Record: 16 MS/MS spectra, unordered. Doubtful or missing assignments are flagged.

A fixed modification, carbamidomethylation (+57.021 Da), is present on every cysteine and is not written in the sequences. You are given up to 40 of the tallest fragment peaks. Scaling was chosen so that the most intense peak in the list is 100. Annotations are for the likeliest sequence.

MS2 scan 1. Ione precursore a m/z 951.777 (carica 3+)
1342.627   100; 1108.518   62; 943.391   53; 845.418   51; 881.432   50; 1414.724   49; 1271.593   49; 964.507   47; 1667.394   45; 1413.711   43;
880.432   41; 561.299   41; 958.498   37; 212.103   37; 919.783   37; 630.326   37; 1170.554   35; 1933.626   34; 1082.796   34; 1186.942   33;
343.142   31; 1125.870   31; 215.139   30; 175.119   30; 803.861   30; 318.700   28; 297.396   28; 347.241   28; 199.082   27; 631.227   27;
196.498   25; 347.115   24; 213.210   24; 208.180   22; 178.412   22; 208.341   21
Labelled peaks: nothing assigned
What it could be: no peptide assigned
Neutral mass: 2852.309 Da

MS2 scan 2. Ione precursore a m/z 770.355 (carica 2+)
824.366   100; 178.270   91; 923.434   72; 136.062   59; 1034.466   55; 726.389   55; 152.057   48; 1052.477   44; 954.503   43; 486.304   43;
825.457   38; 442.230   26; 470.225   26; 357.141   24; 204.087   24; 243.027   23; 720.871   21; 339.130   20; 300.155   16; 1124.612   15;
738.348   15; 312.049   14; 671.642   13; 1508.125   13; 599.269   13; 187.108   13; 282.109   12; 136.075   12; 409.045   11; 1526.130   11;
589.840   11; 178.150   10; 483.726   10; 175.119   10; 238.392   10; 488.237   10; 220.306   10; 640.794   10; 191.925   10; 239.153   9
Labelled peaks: nothing assigned
What it could be: not identified
Neutral mass: 1538.695 Da

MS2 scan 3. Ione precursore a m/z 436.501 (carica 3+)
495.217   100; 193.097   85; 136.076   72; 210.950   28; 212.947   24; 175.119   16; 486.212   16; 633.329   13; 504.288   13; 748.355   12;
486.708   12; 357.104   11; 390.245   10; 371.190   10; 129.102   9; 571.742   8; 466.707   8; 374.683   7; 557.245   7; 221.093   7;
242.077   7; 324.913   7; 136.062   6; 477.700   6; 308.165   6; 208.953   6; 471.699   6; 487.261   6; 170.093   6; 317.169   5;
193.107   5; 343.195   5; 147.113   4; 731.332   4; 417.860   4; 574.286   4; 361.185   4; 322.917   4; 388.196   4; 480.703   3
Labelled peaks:
175.119 → y1 +R
390.245 → y3 +SK
504.288 → y4 +N
633.329 → y5 +E
317.169 → y5(2+)
748.355 → y6 +D
374.683 → y6(2+)
221.093 → b2 +GY
487.261 → y4-17
308.165 → y5-18(2+)
731.332 → y6-17
466.707 → y8-98(2+)
495.217 → y9-98(2+)
193.097 → a2
136.076 → Imm-Y
What it could be:
#1 GYGS[Phospho]DDENSKR, 99%
Elemental formula: C48H75N16O25P
Intensity explained: 64%
Neutral mass: 1306.481 Da

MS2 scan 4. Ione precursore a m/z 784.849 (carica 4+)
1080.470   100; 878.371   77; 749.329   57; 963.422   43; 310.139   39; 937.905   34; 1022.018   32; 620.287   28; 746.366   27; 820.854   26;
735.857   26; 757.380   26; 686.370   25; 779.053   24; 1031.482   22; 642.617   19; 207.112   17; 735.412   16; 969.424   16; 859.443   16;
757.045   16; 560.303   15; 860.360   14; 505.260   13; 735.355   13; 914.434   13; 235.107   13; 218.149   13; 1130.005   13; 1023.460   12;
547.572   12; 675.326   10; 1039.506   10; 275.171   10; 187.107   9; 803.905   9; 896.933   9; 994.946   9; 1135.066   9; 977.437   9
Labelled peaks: nothing assigned
What it could be: no confident match
Neutral mass: 3135.367 Da

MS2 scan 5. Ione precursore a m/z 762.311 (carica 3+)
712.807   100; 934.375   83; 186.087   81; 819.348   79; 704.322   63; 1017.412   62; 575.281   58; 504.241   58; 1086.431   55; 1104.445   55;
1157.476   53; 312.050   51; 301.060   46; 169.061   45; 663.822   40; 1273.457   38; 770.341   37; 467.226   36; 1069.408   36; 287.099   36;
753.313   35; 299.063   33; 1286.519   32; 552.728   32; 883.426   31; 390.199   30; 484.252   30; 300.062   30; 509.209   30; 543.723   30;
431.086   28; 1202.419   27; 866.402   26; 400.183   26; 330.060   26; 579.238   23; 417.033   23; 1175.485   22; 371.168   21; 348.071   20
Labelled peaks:
390.199 → y3 +NEK
504.241 → y4 +N
575.281 → y5 +A
704.322 → y6 +E
819.348 → y7 +D
934.375 → y8 +D
1202.419 → y10 +ST[Phospho]
1273.457 → y11 +A
186.087 → b2 +GQ
371.168 → b4 +AN
484.252 → b5 +I
770.341 → b8 +DGN
883.426 → b9 +I
1017.412 → y9-98
509.209 → y9-98(2+)
1104.445 → y10-98
552.728 → y10-98(2+)
1175.485 → y11-98
169.061 → b2-17
467.226 → b5-17
753.313 → b8-17
866.402 → b9-17
287.099 → int. DGN
400.183 → int. NIDG
What it could be:
#1 GQANIDGNIEAST[Phospho]DDEANNEK, 95%
Elemental formula: C86H138N27O44P
Intensity explained: 63%
Neutral mass: 2283.911 Da

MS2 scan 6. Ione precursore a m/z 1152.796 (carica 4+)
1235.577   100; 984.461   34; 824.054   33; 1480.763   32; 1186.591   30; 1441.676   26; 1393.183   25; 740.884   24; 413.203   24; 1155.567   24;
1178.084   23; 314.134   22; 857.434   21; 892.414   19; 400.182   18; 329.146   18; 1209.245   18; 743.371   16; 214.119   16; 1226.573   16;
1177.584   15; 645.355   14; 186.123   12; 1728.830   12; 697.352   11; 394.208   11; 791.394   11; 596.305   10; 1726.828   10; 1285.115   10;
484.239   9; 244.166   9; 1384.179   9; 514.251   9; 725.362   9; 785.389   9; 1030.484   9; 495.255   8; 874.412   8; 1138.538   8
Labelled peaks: nothing assigned
What it could be: unidentified
Neutral mass: 4607.155 Da

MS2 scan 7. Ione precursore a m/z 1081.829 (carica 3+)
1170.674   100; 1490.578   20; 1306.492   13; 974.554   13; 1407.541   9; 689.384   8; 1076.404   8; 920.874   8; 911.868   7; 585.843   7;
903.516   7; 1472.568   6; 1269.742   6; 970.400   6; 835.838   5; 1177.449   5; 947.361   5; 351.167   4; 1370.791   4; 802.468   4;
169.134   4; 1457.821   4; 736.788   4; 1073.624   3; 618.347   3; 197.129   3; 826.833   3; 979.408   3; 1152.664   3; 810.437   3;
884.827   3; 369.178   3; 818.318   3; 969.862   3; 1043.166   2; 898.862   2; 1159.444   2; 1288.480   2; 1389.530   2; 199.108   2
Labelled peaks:
618.347 → y5
689.384 → y6 +A
802.468 → y7 +I
903.516 → y8 +T
974.554 → y9 +A
1073.624 → y10 +V
1170.674 → y11 +P
585.843 → y11(2+)
1269.742 → y12 +V
1370.791 → y13 +T
1457.821 → y14 +S
818.318 → b8
947.361 → b9 +E
1076.404 → b10 +E
1177.449 → b11 +T
1306.492 → b12 +E
1407.541 → b13 +T
1152.664 → y11-18
1159.444 → b11-18
1288.480 → b12-18
1389.530 → b13-18
1490.578 → b14-98
884.827 → b16-18(2+)
169.134 → int. VP-28
197.129 → int. VP
199.108 → int. PT
What it could be:
#1 KGSGEDDEEETETT[Phospho]PTSTVPVATIAQETLK, 85%
#2 KGSGEDDEEETETTPT[Phospho]STVPVATIAQETLK, 5%
Elemental formula: C131H216N33O60P
Intensity explained: 81%
Neutral mass: 3242.465 Da

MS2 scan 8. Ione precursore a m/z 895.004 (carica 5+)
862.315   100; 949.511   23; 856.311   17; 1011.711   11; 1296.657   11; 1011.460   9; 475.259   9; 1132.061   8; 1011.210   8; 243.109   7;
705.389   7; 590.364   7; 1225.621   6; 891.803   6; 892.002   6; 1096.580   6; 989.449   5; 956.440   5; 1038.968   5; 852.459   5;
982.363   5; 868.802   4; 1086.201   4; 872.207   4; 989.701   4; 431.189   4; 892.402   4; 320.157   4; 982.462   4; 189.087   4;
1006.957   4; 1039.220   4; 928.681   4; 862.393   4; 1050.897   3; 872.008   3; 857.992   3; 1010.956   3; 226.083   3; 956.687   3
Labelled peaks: nothing assigned
What it could be: unknown
Neutral mass: 4469.984 Da

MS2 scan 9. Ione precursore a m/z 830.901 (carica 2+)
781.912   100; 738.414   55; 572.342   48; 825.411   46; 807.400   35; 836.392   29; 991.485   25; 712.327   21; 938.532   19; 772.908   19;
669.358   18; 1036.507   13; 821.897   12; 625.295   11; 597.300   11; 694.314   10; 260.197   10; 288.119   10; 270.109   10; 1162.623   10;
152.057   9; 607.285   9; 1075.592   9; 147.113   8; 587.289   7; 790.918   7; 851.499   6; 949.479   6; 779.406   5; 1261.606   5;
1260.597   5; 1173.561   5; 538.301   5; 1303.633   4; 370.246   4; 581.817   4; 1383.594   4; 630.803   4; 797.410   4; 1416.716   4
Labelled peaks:
147.113 → y1 +K
260.197 → y2 +I
572.342 → y5 +PSQ
836.392 → y7 +PS[Phospho]
949.479 → y8 +L
1036.507 → y9 +S
1173.561 → y10 +H
587.289 → y10(2+)
1260.597 → y11 +S
630.803 → y11(2+)
288.119 → b3 +ASE
625.295 → b6 +LSH
712.327 → b7 +S
825.411 → b8 +L
370.246 → y3-18
738.414 → y7-98
851.499 → y8-98
938.532 → y9-98
1075.592 → y10-98
538.301 → y10-98(2+)
1162.623 → y11-98
581.817 → y11-98(2+)
270.109 → b3-18
607.285 → b6-18
694.314 → b7-18
807.400 → b8-18
991.485 → b10-98
1303.633 → b13-98
1383.594 → b13-18
1416.716 → b14-98
597.300 → a6
797.410 → a8
781.912 → parent-98(2+)
821.897 → parent-18(2+)
1261.606 → y11 isotope
What it could be:
#1 ASELSHSLPS[Phospho]PSQIK, 99%
Elemental formula: C68H114N19O27P
Intensity explained: 91%
Neutral mass: 1659.787 Da

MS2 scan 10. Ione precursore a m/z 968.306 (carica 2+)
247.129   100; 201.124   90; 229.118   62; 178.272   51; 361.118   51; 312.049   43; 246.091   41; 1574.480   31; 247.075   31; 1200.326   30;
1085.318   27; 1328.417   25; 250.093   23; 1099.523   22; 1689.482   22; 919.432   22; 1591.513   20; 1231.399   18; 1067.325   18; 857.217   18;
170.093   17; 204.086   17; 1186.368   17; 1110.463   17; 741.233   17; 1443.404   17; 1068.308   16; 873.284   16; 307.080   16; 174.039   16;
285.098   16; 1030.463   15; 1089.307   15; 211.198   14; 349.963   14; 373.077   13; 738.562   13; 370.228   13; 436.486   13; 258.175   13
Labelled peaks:
247.129 → y2 +LD
1591.513 → y13
857.217 → b8
1085.318 → b10 +NN
1200.326 → b11 +D
1443.404 → b13 +EN
1574.480 → b14 +M
1689.482 → b15 +D
229.118 → y2-18
873.284 → b9-98
1067.325 → b10-18
1068.308 → b10-17
1231.399 → b12-98
361.118 → int. NMD
What it could be:
#1 AASDDS[Phospho]DDNNDENMDLD, 55%
#2 AAS[Phospho]DDSDDNNDENMDLD, 45%
Neutral mass: 1934.597 Da

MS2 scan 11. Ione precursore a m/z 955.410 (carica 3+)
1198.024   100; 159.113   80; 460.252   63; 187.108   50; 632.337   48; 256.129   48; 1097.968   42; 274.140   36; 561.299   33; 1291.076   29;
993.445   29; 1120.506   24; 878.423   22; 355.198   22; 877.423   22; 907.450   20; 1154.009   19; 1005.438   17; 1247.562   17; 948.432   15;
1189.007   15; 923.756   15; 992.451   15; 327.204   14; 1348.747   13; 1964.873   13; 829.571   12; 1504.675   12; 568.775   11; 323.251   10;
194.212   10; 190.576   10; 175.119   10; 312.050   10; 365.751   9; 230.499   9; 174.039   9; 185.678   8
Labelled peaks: nothing assigned
What it could be: not identified
Neutral mass: 2863.208 Da

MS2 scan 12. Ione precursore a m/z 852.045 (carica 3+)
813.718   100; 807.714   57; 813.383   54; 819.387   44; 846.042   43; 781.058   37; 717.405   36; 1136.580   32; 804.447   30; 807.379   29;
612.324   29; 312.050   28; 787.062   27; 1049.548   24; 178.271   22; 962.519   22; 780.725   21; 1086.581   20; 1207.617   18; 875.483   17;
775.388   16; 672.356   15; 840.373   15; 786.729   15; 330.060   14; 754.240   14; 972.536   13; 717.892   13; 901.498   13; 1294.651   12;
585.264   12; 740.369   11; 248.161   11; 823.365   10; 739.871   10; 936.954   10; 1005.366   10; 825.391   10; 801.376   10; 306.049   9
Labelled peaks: nothing assigned
What it could be: unassigned
Neutral mass: 2553.113 Da

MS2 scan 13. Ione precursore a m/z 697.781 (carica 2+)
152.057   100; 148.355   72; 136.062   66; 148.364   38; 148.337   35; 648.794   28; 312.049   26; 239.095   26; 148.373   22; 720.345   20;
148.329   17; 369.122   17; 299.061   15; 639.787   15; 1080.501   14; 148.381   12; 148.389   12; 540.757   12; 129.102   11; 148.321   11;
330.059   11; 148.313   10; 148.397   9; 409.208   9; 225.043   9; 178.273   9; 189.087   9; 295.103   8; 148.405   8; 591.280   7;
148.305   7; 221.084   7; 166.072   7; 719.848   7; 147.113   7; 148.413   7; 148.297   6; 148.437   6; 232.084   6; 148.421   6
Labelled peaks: nothing assigned
What it could be: not identified
Neutral mass: 1393.547 Da

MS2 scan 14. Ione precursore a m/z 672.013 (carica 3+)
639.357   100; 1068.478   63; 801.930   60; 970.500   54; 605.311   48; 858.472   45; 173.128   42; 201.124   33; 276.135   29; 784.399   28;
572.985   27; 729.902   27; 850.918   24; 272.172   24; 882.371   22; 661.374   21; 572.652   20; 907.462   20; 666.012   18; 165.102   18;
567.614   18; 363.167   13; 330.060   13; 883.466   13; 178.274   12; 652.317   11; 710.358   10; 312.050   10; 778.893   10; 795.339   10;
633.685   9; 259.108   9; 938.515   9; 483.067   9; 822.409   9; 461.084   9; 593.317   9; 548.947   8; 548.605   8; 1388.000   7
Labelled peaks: nothing assigned
What it could be: unknown
Neutral mass: 2013.017 Da

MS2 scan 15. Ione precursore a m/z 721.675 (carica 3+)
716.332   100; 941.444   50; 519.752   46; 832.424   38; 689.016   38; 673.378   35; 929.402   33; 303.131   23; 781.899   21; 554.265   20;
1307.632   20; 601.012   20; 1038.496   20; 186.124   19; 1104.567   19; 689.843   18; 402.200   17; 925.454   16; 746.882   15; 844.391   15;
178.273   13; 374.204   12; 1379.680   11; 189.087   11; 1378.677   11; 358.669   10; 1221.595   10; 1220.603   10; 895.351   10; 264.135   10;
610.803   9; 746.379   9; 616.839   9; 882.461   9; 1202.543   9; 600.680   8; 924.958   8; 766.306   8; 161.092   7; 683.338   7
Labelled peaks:
716.332 → y6
358.669 → y6(2+)
844.391 → y7 +Q
941.444 → y8 +P
1038.496 → y9 +P
519.752 → y9(2+)
189.087 → b2 +TS
303.131 → b3 +N
402.200 → b4 +V
554.265 → y10-98(2+)
1220.603 → y11-98
610.803 → y11-98(2+)
1307.632 → y12-98
1378.677 → y13-98
689.843 → y13-98(2+)
746.379 → y14-98(2+)
781.899 → y15-98(2+)
832.424 → y16-98(2+)
161.092 → a2
374.204 → a4
689.016 → parent-98(3+)
746.882 → y14-98(2+) isotope
1221.595 → y11-98 isotope
1379.680 → y13-98 isotope
What it could be:
#1 TSNVTALASLS[Phospho]PPQPSNNER, 98%
Elemental formula: C86H144N27O36P
Intensity explained: 70%
Neutral mass: 2162.003 Da

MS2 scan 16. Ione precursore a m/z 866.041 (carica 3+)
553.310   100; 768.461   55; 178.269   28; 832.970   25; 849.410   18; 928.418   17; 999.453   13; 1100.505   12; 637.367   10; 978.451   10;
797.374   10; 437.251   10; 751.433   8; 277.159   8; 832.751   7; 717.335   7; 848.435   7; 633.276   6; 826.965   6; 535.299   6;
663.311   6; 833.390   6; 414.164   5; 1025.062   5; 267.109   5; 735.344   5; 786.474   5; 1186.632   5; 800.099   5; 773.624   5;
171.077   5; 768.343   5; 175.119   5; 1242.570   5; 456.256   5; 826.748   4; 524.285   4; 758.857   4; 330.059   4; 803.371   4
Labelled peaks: nothing assigned
What it could be: not identified
Neutral mass: 2595.101 Da

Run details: Species in the dataset: Saccharomyces cerevisiae and Homo sapiens. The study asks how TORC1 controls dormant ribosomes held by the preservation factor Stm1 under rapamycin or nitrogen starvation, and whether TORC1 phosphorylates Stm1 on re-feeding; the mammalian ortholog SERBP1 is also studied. Spectra were acquired on Orbitrap Fusion Lumos.